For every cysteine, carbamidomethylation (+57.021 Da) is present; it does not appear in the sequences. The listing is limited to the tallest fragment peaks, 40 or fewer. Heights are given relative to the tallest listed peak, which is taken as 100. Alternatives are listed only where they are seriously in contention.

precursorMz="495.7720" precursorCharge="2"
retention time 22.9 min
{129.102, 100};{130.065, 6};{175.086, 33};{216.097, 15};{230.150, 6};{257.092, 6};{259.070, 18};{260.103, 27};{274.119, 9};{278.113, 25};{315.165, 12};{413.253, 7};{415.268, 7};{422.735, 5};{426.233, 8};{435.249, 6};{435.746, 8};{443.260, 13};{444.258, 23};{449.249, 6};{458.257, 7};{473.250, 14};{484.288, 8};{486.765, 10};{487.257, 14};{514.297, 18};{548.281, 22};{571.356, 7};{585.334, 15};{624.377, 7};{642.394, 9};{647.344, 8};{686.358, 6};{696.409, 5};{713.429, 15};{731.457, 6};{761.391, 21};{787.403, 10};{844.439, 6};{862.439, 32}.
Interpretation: KTNVKAAW[+15.9949]G
Conf.: good
Chemical formula: C44H71N13O13
Calculated mass: 989.5294 Da
Precursor error: +0.0 ppm
Share of listed intensity explained: 49%
Bond coverage: 8 of 8
Species: Homo sapiens
Fragment assignments:
{129.102, 100} [unassigned];{130.065, 6} [unassigned];{175.086, 33} [unassigned];{216.097, 15} [unassigned];{230.150, 6} [b(2)];{257.092, 6} [unassigned];{259.070, 18} [unassigned];{260.103, 27} [y(2)-H2O];{274.119, 9} [unassigned];{278.113, 25} [y(2)];{315.165, 12} [int(TNV)];{413.253, 7} [int(NVKA)];{415.268, 7} [a(4)];{422.735, 5} [unassigned];{426.233, 8} [b(4)-NH3];{435.249, 6} [unassigned];{435.746, 8} [unassigned];{443.260, 13} [b(4)];{444.258, 23} [unassigned];{449.249, 6} [b(8)-H2O^2+];{458.257, 7} [b(8)^2+];{473.250, 14} [int(KAAW[+15.9949])];{484.288, 8} [unassigned];{486.765, 10} [precursor-H2O^2+];{487.257, 14} [precursor-NH3^2+];{514.297, 18} [unassigned];{548.281, 22} [y(5)];{571.356, 7} [b(5)];{585.334, 15} [unassigned];{624.377, 7} [b(6)-H2O];{642.394, 9} [b(6)];{647.344, 8} [y(6)];{686.358, 6} [unassigned];{696.409, 5} [b(7)-NH3];{713.429, 15} [b(7)];{731.457, 6} [unassigned];{761.391, 21} [y(7)];{787.403, 10} [unassigned];{844.439, 6} [unassigned];{862.439, 32} [y(8)].

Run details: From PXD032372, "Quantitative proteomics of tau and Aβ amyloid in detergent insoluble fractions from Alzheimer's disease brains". The sample was sourced from Homo sapiens. The digesting enzyme was Lys-N. Which instrument and fragmentation? Orbitrap Eclipse and HCD.